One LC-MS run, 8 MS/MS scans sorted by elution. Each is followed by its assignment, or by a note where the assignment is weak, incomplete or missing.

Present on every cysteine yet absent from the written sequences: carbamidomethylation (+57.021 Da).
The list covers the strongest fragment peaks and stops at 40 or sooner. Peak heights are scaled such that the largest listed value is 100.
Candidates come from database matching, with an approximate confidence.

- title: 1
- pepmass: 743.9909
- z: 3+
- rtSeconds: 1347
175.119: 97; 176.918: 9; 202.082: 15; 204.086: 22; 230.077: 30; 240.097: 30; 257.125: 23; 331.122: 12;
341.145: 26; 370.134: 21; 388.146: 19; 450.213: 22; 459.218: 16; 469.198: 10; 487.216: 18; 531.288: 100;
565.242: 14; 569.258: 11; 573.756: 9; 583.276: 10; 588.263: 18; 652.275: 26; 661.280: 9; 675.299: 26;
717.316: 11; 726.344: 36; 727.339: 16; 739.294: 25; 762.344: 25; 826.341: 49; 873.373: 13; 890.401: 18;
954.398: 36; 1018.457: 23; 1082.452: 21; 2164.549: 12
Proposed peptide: NDTGVTSSQQQQQSSSDQM[+15.9949]R isolated at M+2 - firm, 99%
Identified fragments: {"y1": 175.12, "a2": 202.08, "b2": 230.08, "internal QQ": 257.13, "b3": 331.12, "b4-H2O": 370.13, "b4": 388.15, "y3": 450.21, "a5": 459.22, "b5-H2O": 469.20, "b5": 487.22, "y4": 565.24, "b6": 588.26, "y5": 652.28, "y11-NH3^2": 661.28, "b7": 675.30, "y6": 739.29, "y7-CH4SO": 762.34, "y7": 826.34, "b9-NH3": 873.37, "b9": 890.40, "y8": 954.40, "b10": 1018.46, "y9": 1082.45}

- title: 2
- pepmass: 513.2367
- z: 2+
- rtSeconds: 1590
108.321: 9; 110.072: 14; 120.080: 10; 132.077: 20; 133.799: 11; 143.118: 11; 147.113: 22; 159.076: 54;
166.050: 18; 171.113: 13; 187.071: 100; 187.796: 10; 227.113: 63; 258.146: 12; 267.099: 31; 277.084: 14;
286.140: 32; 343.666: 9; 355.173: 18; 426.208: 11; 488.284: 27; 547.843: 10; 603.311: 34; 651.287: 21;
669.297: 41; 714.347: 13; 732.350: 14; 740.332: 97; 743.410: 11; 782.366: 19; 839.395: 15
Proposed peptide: DAVADQAQHA - firm, 99%
Identified fragments: {"imm(H)": 110.07, "internal AV-CO": 143.12, "a2": 159.08, "internal AV": 171.11, "b2": 187.07, "y2": 227.11, "a3": 258.15, "b3": 286.14, "y3": 355.17, "y4": 426.21, "y6-H2O": 651.29, "y6": 669.30, "y7": 740.33, "y8": 839.40}

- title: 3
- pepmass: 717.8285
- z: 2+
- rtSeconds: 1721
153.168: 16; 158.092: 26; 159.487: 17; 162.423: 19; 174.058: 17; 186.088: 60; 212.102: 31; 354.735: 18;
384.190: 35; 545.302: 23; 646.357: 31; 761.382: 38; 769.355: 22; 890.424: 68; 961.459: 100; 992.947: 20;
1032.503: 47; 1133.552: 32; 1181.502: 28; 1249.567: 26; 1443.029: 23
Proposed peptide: NADTAAEDTPTTAR isolated at M+1 - firm, 99%
Identified fragments: {"a2": 158.09, "b2": 186.09, "y5": 545.30, "y6": 646.36, "y7": 761.38, "y8": 890.42, "y9": 961.46, "y10": 1032.50, "y11": 1133.55}

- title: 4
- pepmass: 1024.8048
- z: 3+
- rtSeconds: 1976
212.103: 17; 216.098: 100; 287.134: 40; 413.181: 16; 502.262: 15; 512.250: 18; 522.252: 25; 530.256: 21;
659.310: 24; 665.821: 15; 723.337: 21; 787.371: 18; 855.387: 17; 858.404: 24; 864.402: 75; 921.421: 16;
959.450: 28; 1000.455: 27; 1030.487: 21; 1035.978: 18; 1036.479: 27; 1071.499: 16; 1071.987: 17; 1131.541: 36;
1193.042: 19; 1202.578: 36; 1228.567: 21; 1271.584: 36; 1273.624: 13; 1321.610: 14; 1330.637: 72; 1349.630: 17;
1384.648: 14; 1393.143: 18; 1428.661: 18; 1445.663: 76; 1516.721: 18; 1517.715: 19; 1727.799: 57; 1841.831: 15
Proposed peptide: SQASGVSANQAAGTNPNAN[+0.9840]GAATATAQHSSGGSK isolated at M+1 - good, 90%
Identified fragments: {"internal NP": 212.10, "b2": 216.10, "b3": 287.13, "b5-H2O": 413.18, "a6": 502.26, "b6-H2O": 512.25, "y6": 522.25, "b6": 530.26, "y7": 659.31, "y15^2": 665.82, "y16^2": 723.34, "y8": 787.37, "y19-H2O^2": 855.39, "y9": 858.40, "y19^2": 864.40, "y20^2": 921.42, "y10": 959.45, "y22^2": 1000.46, "y11": 1030.49, "y23^2": 1035.98, "y23^2 isotope": 1036.48, "y24^2": 1071.50, "y12": 1131.54, "y13": 1202.58, "y28^2": 1271.58, "y14": 1273.62, "y15": 1330.64, "y30^2": 1349.63, "y31^2": 1393.14, "y32^2": 1428.66, "y16": 1445.66, "y19": 1727.80, "y20": 1841.83}

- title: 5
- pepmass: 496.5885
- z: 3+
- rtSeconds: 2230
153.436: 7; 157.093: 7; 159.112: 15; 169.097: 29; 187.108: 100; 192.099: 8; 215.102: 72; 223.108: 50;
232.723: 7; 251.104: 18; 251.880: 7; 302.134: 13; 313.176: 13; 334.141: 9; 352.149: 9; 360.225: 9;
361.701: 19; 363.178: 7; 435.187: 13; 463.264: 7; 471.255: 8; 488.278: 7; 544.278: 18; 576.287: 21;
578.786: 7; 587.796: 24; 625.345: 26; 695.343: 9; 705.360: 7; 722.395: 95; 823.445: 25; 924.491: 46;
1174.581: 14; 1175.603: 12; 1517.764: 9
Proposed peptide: VDVSYTTPHQNVK - firm, 99%
Identified fragments: {"a2": 187.11, "b2": 215.10, "internal SY-CO": 223.11, "internal SY": 251.10, "internal DVS": 302.13, "y5^2": 313.18, "internal SYT-H2O": 334.14, "internal SYT": 352.15, "y3": 360.23, "y6^2": 361.70, "internal PHQ": 363.18, "y4-NH3": 471.26, "y4": 488.28, "y9^2": 544.28, "internal PHQNV": 576.29, "y10-H2O^2": 578.79, "y10^2": 587.80, "y5": 625.35, "y6-NH3": 705.36, "y6": 722.40, "y7": 823.45, "y8": 924.49, "y10": 1174.58}

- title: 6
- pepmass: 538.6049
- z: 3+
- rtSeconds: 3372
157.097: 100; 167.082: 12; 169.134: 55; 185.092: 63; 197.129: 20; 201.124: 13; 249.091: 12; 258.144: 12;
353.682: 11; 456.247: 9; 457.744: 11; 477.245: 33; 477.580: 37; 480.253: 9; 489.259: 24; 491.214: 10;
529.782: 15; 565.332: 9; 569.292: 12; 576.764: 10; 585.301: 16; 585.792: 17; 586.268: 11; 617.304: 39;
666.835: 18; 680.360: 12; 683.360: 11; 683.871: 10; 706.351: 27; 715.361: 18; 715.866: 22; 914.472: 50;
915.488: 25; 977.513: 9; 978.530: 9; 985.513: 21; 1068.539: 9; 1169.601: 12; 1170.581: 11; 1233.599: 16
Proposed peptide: PSPVTM[+15.9949]APHDFASIK - firm, 99%
Identified fragments: {"a2": 157.10, "b2-H2O": 167.08, "internal PV-CO": 169.13, "b2": 185.09, "internal PV": 197.13, "y4-NH3^2": 201.12, "internal TM[+15.9949]": 249.09, "y8^2": 457.74, "y13^3": 477.25, "y13^3 isotope": 477.58, "y5": 565.33, "y11-CH4SO^2": 585.30, "y11^2": 617.30, "y12^2": 666.84, "y6": 680.36, "y13-CH4SO^2": 683.36, "y13-H2O^2": 706.35, "y13^2": 715.36, "y13^2 isotope": 715.87, "y8": 914.47, "y9": 985.51, "y11-CH4SO": 1169.60, "y11": 1233.60}

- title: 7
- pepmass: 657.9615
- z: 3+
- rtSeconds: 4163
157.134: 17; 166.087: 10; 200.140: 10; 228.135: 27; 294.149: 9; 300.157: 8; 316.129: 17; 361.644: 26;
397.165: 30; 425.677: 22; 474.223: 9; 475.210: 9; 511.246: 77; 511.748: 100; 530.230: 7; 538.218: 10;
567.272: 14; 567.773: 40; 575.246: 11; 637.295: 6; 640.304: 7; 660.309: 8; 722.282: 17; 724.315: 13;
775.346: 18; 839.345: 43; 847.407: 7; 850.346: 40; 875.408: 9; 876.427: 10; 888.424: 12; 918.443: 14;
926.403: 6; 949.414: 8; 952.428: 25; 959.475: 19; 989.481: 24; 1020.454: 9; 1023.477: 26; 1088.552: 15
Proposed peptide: VMGDVGM[+31.9898]AGVAIDSVEDM[+15.9949]K - tentative, 60%; alternatively VM[+31.9898]GDVGMAGVAIDSVEDM[+15.9949]K - speculative, 25%
The doubt is over which residue is modified.
Identified fragments for the first candidate: {"internal AGV": 228.14, "y2": 294.15, "internal AID": 300.16, "y4-CH4SO": 474.22, "y4": 538.22, "y5": 637.30, "b7": 722.28, "y6": 724.32, "y7-CH4SO": 775.35, "y7": 839.35, "b9": 850.35, "b10": 949.41, "y8": 952.43, "y9-CH4SO": 959.48, "b11": 1020.45, "y9": 1023.48}

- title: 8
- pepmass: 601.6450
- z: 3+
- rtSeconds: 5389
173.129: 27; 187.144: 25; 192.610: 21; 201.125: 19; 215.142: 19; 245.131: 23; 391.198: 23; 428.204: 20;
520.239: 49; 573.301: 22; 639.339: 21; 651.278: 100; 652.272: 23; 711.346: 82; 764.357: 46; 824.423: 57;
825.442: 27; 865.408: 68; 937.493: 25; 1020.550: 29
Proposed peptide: GPVREGDILTLMESER isolated at M+1 - good, 90%
Identified fragments: {"internal LM": 245.13, "y3": 391.20, "y4": 520.24, "y5": 651.28, "b7": 711.35, "y6": 764.36, "b8": 824.42, "y7": 865.41, "b9": 937.49, "b10-H2O": 1020.55}

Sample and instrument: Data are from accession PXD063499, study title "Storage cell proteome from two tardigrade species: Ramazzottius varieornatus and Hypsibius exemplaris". The study's record names Ramazzottius varieornatus and Hypsibius exemplaris. Storage cells from 100 starved adults per replicate isolated in HBSS, filtered (35 µm), processed with iST kit (lysis, trypsin digestion); nanoLC C18 120 min gradient, Orbitrap Exploris 480 with FAIMS (CV -45/-60), DDA HCD. Conditions of this sample: material: storage cells; treatment: starved 48 h. Proteins were digested with trypsin. The mass spectrometer used was Orbitrap Exploris 480, with HCD as the fragmentation method.